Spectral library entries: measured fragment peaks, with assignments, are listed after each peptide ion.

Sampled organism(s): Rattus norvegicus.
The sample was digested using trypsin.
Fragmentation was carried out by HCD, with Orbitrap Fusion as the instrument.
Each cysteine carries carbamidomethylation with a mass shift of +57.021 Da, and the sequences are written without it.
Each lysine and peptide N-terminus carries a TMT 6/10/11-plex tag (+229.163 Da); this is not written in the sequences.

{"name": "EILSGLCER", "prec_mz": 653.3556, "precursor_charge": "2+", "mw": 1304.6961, "ions": [[133.043, 18, "C(cam) immonium"], [158.092, 18, "y1-NH3"], [175.119, 86, "y1"], [188.160, 11], [230.170, 99, "cleaved tag"], [240.134, 10], [248.181, 18], [262.086, 14, "int CE-CO"], [269.125, 12], [287.135, 11, "y2-NH3"], [290.081, 23, "int CE"], [304.162, 13, "y2"], [331.218, 49, "a1"], [359.213, 100, "b1"], [376.276, 17], [429.155, 13], [444.302, 26, "a2"], [447.166, 38, "y3-NH3"], [472.297, 71, "b2"], [477.233, 9], [585.382, 44, "b3"], [590.318, 9], [607.852, 11], [634.298, 17, "y5"], [672.414, 40, "b4"], [711.425, 21, "b5-H2O"], [721.330, 31, "y6"], [729.435, 98, "b5"], [814.524, 25, "a6"], [834.414, 44, "y7"], [842.519, 36, "b6"], [947.498, 65, "y8"], [974.555, 9, "a7"], [1002.549, 10, "b7"], [1076.540, 27], [1130.553, 11], [1133.566, 11], [1147.577, 69], [1150.587, 51], [1151.584, 62]]}
Certainty: 99%

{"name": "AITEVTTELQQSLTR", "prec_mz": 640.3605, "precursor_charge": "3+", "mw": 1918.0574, "ions": [[120.081, 23], [157.133, 9], [175.119, 26, "y1"], [185.092, 14], [197.128, 13, "int IT-H2O"], [199.108, 13], [201.123, 10, "int VT"], [215.139, 10, "int IT"], [227.103, 24], [230.170, 82, "cleaved tag"], [248.181, 12], [268.165, 22], [286.176, 10], [301.207, 14, "b1"], [341.146, 16], [343.254, 11], [357.141, 12], [376.277, 62], [384.199, 11], [414.292, 18, "b2"], [428.178, 9], [446.245, 9], [447.314, 16], [476.284, 14, "y4"], [487.309, 15], [497.329, 10, "b3-H2O"], [504.335, 13], [515.340, 24, "b3"], [562.342, 9], [604.342, 22, "y5"], [616.388, 14, "a4"], [644.383, 100, "b4"], [732.401, 28, "y6"], [743.452, 32, "b5"], [826.489, 11, "b6-H2O"], [834.385, 21], [845.486, 27, "y7"], [847.389, 9], [974.528, 12, "y8"], [1075.578, 12, "y9"]]}
Certainty: 99%

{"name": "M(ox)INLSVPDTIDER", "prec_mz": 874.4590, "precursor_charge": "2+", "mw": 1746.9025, "ions": [[158.092, 6, "y1-NH3"], [175.119, 32, "y1"], [213.087, 8, "int PD"], [230.170, 37, "cleaved tag"], [269.124, 6], [285.212, 14], [286.151, 5, "y2-H2O"], [287.135, 7, "y2-NH3"], [296.124, 6, "int PDT-H2O"], [304.161, 100, "y2"], [313.207, 21], [314.135, 13, "int PDT"], [372.281, 21], [377.206, 9, "b1"], [398.297, 8], [402.162, 5, "y3-NH3"], [426.292, 9, "b2-CH4SO"], [512.340, 5], [540.335, 27, "b3-CH4SO"], [542.246, 7, "int PDTID"], [625.424, 10], [633.320, 38, "y5"], [653.419, 17, "b4-CH4SO"], [712.456, 5], [722.440, 13], [740.451, 35, "b5-CH4SO"], [811.524, 5], [814.428, 5], [821.508, 8], [839.519, 12, "b6-CH4SO"], [842.459, 20, "prec-CH4SO(2+)"], [845.399, 13, "y7"], [944.467, 5, "y8"], [1031.499, 8, "y9"], [1051.598, 6, "b8-CH4SO"], [1085.509, 8], [1198.593, 9], [1258.626, 6, "y11"], [1371.709, 5, "y12"], [1525.782, 6]]}
Certainty: 99%